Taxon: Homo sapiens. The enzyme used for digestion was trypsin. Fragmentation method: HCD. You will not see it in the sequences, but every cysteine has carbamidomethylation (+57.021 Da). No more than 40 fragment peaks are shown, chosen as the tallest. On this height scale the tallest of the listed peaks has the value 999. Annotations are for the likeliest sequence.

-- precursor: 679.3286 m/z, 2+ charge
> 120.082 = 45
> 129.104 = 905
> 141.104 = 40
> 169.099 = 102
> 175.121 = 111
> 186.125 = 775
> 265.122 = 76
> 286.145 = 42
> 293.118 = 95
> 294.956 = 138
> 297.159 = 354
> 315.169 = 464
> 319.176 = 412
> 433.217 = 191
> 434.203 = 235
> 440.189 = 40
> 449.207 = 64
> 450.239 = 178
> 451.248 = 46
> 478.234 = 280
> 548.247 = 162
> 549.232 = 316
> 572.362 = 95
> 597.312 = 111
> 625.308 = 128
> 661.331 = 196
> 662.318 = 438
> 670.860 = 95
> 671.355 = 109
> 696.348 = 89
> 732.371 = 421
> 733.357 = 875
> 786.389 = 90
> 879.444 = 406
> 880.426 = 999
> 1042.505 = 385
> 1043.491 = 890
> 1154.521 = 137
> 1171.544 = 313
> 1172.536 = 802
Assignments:
- y1 +R, 175.12
- y3 +SG, 319.18
- y4 +N[Deamidated], 434.20
- y5 +D, 549.23
- y6 +I, 662.32
- y7 +A, 733.36
- y8 +F, 880.43
- y9 +Y, 1043.49
- y10 +E, 1172.54
- b2 +GK, 186.13
- b3 +E, 315.17
- b4 +Y, 478.23
- b5 +F, 625.31
- b6 +A, 696.35
- y10-H2O, 1154.52
- b2-NH3, 169.10
- b3-H2O, 297.16
- a4, 450.24
- a5, 597.31
- int. EY-CO, 265.12
- int. EY, 293.12
- int. EYF, 440.19
- imm. F, 120.08
Leading candidate: GKEYFAIDN[Deamidated]SGR
Estimated probability: 0.99
Modifications: deamidation on N9; Molecular formula: C59H88N16O21; Calculated mass: 1356.6310 Da; Order not fixed by the main ion series: G1-K2, S10-G11